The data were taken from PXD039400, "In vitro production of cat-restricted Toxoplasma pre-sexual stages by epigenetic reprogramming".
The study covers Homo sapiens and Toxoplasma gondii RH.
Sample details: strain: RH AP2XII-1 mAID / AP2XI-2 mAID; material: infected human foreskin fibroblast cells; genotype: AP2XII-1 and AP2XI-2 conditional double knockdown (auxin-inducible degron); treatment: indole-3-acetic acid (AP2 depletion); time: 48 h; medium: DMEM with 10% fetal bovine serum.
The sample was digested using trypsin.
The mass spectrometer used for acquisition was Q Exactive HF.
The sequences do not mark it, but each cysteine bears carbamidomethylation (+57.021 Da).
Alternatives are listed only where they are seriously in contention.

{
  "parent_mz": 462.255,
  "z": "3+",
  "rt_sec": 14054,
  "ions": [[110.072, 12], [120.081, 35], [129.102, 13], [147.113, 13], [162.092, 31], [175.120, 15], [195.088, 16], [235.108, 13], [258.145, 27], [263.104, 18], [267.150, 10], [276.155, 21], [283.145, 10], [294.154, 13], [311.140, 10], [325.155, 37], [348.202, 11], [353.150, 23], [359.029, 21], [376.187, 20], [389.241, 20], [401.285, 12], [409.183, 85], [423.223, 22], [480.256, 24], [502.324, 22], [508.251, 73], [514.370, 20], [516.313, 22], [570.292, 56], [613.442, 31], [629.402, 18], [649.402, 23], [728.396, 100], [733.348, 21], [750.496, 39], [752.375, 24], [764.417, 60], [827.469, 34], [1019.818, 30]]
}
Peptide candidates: {"GHVDVIDFLLEK": "99%"}
Mods: none | Elemental formula: C64H101N15O19 | Theoretical neutral mass: 1383.7398 Da | From protein: Acyl-CoA-binding protein, putative (BN1205_062600, B9Q6Q9) | Species: Toxoplasma gondii | Order taken from the database: G1-H2, D7-F8
Annotated peaks:
110.072	Imm-H
120.081	Imm-F
129.102	y1-H2O
147.113	y1
195.088	b2
258.145	y2-H2O
276.155	y2
294.154	b3
376.187	int(IDF)
389.241	y3
409.183	b4
480.256	a5
502.324	y4
508.251	b5
764.417	y6